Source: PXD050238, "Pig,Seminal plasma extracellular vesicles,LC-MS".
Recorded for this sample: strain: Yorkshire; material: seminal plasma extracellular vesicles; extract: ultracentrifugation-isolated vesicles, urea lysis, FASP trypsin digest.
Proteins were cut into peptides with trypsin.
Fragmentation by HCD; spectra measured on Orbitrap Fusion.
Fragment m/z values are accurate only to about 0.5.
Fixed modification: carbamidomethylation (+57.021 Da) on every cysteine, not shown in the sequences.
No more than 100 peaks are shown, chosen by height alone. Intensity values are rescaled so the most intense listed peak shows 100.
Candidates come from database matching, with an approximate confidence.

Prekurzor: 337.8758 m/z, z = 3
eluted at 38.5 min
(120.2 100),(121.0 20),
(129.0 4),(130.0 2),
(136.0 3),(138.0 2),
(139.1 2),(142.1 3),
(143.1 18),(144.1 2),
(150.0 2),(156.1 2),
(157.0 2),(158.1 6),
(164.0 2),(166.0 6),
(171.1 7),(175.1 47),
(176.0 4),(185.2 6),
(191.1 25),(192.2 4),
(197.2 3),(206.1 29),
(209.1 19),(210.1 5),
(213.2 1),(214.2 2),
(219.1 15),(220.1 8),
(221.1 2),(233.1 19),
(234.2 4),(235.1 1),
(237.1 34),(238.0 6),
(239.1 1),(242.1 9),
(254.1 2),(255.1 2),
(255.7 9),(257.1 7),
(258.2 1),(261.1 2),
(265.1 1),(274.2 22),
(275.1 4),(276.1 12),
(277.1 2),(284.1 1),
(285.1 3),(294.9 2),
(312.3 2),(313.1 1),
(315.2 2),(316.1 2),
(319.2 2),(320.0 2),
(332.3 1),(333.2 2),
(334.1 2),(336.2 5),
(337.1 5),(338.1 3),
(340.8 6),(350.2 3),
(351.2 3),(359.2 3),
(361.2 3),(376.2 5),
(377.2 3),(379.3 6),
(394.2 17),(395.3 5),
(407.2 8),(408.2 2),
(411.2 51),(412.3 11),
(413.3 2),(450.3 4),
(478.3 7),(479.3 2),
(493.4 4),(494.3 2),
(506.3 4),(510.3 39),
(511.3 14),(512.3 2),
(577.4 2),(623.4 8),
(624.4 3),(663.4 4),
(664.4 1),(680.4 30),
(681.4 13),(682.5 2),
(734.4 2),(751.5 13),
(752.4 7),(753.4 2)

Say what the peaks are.
175.1: y1+ +R; 274.2: y2+ +V; 411.2: y3+ +H; 206.1: y3++; 510.3: y4+ +V; 255.7: y4++; 623.4: y5+ +L; 680.4: y6+ +G; 340.8: y6++; 751.5: y7+ +A; 257.1: y2-NH3+; 394.2: y3-NH3+; 233.1: a2+; 120.2: immonium F; 395.3: y3-NH3+ iso1; 412.3: y3+ iso1; 511.3: y4+ iso1; 624.4: y5+ iso1; 681.4: y6+ iso1; 752.4: y7+ iso1

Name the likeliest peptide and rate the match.
LFAGLVHVR, probability 0.99